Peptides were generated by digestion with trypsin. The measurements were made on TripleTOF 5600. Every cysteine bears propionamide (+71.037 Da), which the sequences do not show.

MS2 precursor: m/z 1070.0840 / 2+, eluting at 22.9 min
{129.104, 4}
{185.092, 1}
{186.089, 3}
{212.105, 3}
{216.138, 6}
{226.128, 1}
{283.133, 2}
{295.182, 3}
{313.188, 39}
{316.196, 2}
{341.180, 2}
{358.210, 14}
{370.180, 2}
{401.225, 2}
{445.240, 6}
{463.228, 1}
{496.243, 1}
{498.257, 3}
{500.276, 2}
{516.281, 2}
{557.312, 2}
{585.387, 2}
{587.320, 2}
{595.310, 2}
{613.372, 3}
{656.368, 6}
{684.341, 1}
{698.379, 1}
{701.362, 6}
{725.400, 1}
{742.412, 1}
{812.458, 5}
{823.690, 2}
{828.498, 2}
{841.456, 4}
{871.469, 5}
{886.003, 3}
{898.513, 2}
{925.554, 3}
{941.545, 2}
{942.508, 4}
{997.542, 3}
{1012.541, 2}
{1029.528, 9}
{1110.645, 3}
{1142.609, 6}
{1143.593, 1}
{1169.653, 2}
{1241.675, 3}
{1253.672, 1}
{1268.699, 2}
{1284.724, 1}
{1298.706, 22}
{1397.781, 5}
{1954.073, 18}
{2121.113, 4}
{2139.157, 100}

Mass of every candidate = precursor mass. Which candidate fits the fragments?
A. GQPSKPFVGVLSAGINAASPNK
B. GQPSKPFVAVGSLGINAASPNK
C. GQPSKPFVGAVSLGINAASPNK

Choice A, GQPSKPFVGVLSAGINAASPNK.

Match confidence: 99%
Fragment assignments: {"358.210": "y(3) +PNK", "445.240": "y(4) +S", "516.281": "y(5) +A", "587.320": "y(6) +A", "701.362": "y(7) +N", "871.469": "y(9) +GI", "942.508": "y(10) +A", "1029.528": "y(11) +S", "1142.609": "y(12) +L", "1241.675": "y(13) +V", "1298.706": "y(14) +G", "1397.781": "y(15) +V", "1954.073": "y(20)", "186.089": "b(2) +GQ", "595.310": "b(6)", "841.456": "b(8) +FV", "997.542": "b(10) +GV", "1110.645": "b(11) +L", "1268.699": "b(13) +SA", "812.458": "b(17)^2", "129.104": "y(1)-18", "341.180": "y(3)-17", "684.341": "y(7)-17", "2139.157": "precursor", "313.188": "int PSK", "557.312": "int PSKPF", "613.372": "int PFVGVL"}